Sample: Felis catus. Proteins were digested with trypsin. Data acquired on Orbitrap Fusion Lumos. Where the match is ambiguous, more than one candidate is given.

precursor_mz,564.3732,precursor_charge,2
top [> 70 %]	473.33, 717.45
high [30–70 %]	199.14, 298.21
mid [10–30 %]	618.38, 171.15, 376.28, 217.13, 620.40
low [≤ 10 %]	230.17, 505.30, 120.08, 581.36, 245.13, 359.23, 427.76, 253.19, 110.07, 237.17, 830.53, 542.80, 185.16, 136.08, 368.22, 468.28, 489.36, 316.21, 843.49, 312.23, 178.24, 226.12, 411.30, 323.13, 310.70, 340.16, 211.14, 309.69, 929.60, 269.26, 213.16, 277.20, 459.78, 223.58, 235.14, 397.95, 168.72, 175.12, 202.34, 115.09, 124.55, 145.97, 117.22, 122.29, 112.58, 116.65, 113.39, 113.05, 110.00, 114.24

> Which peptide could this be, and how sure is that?
1. VVVLPFPK(tmt), 99%

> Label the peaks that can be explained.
{"120.08": "Imm-F", "171.15": "a2", "185.16": "int VL-CO", "199.14": "b2", "211.14": "int LP", "213.16": "int VL", "217.13": "int PF-CO", "230.17": "cleaved tag", "245.13": "int PF", "298.21": "b3", "312.23": "int VVL", "359.23": "y4 2+", "376.28": "y1", "411.30": "b4", "473.33": "y2", "620.40": "y3", "717.45": "y4", "830.53": "y5", "929.60": "y6"}

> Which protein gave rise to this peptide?
Cystatin fetuin-B-type domain-containing protein (FETUB, A0ABI7ZI23), residues 394 to 401.

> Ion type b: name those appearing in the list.
b2, b3 and b4.

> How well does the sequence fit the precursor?
The error is +0.1 ppm, given a calculated m/z of 564.3731.